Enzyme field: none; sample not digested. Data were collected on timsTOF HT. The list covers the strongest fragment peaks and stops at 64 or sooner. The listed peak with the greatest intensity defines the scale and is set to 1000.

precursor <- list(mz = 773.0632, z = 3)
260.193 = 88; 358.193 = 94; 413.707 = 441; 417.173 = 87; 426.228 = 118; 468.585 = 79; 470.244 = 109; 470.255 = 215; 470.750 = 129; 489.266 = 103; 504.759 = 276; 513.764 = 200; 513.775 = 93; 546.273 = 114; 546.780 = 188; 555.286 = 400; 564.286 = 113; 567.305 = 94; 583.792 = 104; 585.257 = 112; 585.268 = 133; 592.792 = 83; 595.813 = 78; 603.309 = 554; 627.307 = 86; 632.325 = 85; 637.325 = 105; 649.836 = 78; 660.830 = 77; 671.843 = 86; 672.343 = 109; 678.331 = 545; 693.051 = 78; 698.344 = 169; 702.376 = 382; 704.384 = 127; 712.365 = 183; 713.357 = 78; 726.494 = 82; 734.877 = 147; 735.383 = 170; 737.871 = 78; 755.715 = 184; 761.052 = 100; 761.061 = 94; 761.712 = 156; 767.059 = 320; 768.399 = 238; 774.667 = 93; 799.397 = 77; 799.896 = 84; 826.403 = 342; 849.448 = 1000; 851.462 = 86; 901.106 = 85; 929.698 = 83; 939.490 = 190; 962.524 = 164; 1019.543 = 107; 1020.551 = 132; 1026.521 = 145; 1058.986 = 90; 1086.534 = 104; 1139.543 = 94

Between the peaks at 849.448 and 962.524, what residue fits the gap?
Observed 113.076, residue mass 113.084, matched to leucine or isoleucine (L/I).

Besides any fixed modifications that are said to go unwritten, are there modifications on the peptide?
No modification to report.

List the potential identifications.
* RPDSELQLSTGNGLFVNNDLK | 99%

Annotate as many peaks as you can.
260.193: y2
358.193: y3-NH3
413.707: b7(2+)
470.244: b8(2+)
470.750: b8(2+) M+1
489.266: y4
504.759: b9-H2O(2+)
513.764: b9(2+)
555.286: b10-H2O(2+)
564.286: b10(2+)
567.305: y10(2+)
583.792: b11-H2O(2+)
585.257: b5
592.792: b11(2+)
595.813: y11(2+)
603.309: y5
637.325: y12-H2O(2+)
678.331: b13(2+)
698.344: b6
702.376: y6
734.877: b14(2+)
735.383: b14(2+) M+1
737.871: y14-NH3(2+)
767.059: precursor-H2O(3+)
799.397: b15-H2O(2+)
799.896: b15-NH3(2+)
826.403: b7
849.448: y7
939.490: b8
962.524: y8
1019.543: y9
1020.551: y9 M+1
1026.521: b9

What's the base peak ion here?
m/z 849.448 = y7; the last 7 residues (FVNNDLK), charge 1+.

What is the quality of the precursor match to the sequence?
Calculation gives m/z 773.0643, hence an error of -1.4 ppm.

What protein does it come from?
Alpha-1-antitrypsin 1-1 (Serpina1a, P07758), residues 123 to 143 (shared; other genes: 4).